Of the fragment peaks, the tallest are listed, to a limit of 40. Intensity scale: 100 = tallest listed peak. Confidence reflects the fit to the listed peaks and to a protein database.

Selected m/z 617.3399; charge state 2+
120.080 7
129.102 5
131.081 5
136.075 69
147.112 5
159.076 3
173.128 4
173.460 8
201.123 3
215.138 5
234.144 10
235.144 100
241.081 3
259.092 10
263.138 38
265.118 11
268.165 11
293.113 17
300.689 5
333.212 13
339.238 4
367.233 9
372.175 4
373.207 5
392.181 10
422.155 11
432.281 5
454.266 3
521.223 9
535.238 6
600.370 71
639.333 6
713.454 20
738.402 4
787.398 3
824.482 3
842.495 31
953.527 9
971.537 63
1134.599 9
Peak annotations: -
Candidates: not identified
Precursor neutral mass: 1232.665 Da

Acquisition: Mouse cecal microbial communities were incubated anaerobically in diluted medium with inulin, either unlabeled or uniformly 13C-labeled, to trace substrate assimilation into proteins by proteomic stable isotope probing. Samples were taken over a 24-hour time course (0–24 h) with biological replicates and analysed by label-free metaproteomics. The enzyme used for digestion was trypsin. Fragmentation by HCD; spectra measured on Orbitrap Fusion.